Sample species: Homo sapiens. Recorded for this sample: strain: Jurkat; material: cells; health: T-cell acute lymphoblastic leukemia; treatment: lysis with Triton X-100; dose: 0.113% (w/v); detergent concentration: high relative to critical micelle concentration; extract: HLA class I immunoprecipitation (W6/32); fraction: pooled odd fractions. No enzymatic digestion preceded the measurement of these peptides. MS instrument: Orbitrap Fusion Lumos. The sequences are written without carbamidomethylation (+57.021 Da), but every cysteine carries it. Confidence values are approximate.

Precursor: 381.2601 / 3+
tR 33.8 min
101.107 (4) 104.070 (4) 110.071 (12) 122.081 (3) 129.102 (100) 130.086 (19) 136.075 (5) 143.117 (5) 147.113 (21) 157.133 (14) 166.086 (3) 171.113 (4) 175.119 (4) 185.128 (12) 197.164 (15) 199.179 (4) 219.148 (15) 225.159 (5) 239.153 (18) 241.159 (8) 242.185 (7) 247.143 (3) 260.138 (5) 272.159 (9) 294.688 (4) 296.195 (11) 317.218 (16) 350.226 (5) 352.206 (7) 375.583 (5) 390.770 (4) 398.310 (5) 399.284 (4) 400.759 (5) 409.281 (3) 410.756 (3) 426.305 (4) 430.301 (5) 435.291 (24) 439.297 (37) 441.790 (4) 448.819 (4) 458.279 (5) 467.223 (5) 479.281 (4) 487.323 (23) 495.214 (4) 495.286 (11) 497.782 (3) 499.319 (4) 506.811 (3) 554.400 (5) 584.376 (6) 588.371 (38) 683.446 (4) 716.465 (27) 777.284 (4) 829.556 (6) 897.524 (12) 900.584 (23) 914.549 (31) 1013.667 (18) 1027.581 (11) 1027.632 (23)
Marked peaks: {"a(1)": 101.107, "y(1)-H2O": 129.102, "y(1)-NH3": 130.086, "y(1)": 147.113, "b(2)-NH3": 225.159, "b(2)": 242.185, "internal-TGI": 272.159, "y(6)^2+": 294.688, "b(3)-NH3": 296.195, "y(3)": 317.218, "y(7)-NH3^2+": 350.226, "precursor-NH3^3+": 375.583, "a(4)": 398.310, "b(4)-NH3": 409.281, "b(4)": 426.305, "y(4)": 430.301, "y(9)-H2O^2+": 441.790, "y(5)": 487.323, "b(5)": 554.400, "y(6)": 588.371, "y(7)": 716.465, "y(8)": 829.556, "y(9)": 900.584, "y(10)": 1013.667}
Top hit: KLALKTGIVAK
Est. probability: 0.99
PTMs: none
Molecular formula: C53H100N14O13
Calculated mass: 1140.7594 Da
Precursor mass error: -0.8 ppm
Explained intensity: 51%
Cleavages seen: 9 of 10
Precursor neutral mass: 1140.758 Da
Stretches of unproven order: V9-A10